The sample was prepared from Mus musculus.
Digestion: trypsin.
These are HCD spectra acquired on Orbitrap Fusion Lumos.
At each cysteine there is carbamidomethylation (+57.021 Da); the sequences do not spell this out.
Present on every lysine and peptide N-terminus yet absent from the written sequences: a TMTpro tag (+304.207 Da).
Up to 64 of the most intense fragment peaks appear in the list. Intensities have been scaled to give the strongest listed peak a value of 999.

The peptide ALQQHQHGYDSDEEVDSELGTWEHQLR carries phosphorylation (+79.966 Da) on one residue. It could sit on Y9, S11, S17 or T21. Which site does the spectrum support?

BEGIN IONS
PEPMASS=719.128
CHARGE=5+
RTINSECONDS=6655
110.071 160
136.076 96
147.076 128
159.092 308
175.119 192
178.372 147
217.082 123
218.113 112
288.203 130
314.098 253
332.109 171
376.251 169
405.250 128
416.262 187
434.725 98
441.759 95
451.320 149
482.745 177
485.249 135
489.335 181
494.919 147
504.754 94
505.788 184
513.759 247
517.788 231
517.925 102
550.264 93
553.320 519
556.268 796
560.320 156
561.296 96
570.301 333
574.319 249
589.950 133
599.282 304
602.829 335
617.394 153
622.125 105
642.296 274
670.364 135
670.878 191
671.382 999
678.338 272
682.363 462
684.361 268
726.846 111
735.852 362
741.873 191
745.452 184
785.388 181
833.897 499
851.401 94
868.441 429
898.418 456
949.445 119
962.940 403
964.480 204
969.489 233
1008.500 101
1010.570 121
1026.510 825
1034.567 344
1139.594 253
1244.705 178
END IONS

With the modification on S11 there is a fit to b10³⁺ at 494.919, b9²⁺ at 684.361 and b10²⁺ at 741.873; with it on Y9 there is not. Compatible with y11²⁺ at 678.338 and y12²⁺ at 735.852: S11. Not compatible: S17. Placement on S11 fits y9²⁺ at 570.301, y12²⁺ at 735.852 and y8 at 1026.510; placement on T21 does not. The site of modification is S11; the peptide is ALQQHQHGYDS[Phospho]DEEVDSELGTWEHQLR.

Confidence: near certain
Fragment assignments: {"110.071": "immonium H", "136.076": "immonium Y", "159.092": "immonium W", "175.119": "y1", "217.082": "internal-SE", "288.203": "y2", "314.098": "internal-DSE-H2O", "332.109": "internal-DSE", "376.251": "b1", "416.262": "y3", "434.725": "y6²⁺", "441.759": "b5²⁺", "485.249": "y7²⁺", "489.335": "b2", "494.919": "b10³⁺", "504.754": "y8-H2O²⁺", "505.788": "b6²⁺", "513.759": "y8²⁺", "553.320": "y4", "561.296": "y9-H2O²⁺", "570.301": "y9²⁺", "574.319": "b7²⁺", "602.829": "b8²⁺", "617.394": "b3", "678.338": "y11²⁺", "682.363": "y5", "684.361": "b9²⁺", "726.846": "y12-H2O²⁺", "735.852": "y12²⁺", "741.873": "b10²⁺", "745.452": "b4", "785.388": "y13²⁺", "833.897": "b12-H3PO4²⁺", "868.441": "y6", "898.418": "b13-H3PO4²⁺", "962.940": "b14-H3PO4²⁺", "969.489": "y7", "1008.500": "y8-H2O", "1010.570": "b6", "1026.510": "y8", "1139.594": "y9"}